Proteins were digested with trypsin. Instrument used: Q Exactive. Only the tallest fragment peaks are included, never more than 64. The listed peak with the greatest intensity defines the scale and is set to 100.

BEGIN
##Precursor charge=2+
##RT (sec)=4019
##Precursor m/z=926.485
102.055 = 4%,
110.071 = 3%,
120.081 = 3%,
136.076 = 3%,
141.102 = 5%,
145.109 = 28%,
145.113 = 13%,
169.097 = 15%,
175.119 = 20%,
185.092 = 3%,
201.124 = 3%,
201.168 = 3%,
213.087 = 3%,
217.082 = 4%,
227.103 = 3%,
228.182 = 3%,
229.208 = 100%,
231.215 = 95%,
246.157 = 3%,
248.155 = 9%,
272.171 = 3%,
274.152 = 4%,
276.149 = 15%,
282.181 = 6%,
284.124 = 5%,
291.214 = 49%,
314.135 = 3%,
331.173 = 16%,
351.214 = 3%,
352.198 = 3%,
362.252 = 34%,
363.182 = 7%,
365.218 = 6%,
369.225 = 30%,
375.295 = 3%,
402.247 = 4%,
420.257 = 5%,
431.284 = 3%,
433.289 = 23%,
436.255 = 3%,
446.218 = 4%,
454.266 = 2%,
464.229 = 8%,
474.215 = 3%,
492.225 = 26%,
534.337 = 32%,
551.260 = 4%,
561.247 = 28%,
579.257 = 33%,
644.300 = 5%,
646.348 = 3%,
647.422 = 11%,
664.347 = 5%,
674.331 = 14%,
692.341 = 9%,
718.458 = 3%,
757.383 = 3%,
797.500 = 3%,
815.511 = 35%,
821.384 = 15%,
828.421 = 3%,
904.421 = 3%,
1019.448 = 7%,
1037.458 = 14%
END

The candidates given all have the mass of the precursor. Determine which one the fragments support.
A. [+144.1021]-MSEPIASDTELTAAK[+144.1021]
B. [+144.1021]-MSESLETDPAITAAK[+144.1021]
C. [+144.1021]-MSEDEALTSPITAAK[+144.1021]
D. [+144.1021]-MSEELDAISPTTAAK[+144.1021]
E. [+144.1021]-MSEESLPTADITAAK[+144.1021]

Option B. Ion matches (b and y): 8 for A, 14 for B, 8 for C, 7 for D and 9 for E.

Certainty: 99%
Identified fragments:
| m/z | ion |
|---|---|
| 291.214 | y1+ |
| 815.511 | y7+ |
| 362.252 | y2+ |
| 579.257 | b4+ |
| 534.337 | y4+ |
| 145.109 | cleaved tag |
| 561.247 | b4-H2O+ |
| 492.225 | b3+ |
| 433.289 | y3+ |
| 821.384 | b6+ |
| 276.149 | b1+ |
| 169.097 | internal-PA |
| 674.331 | b5-H2O+ |
| 1037.458 | b8+ |
| 647.422 | y5+ |
| 248.155 | a1+ |
| 692.341 | b5+ |
| 464.229 | a3+ |
| 1019.448 | b8-H2O+ |
| 363.182 | b2+ |
| 282.181 | internal-PAI |
| 664.347 | a5+ |
| 284.124 | internal-DPA |
| 141.102 | internal-PA-CO |
| 551.260 | a4+ |
| 217.082 | internal-SE |
| 102.055 | Imm-E |
| 474.215 | b3-H2O+ |
| 904.421 | b7-H2O+ |
| 201.124 | internal-SL |
| 213.087 | internal-DP |
| 314.135 | internal-TDP |
| 797.500 | y7-H2O+ |
| 185.092 | internal-DP-CO |
| 718.458 | y6+ |
| 454.266 | internal-PAITA |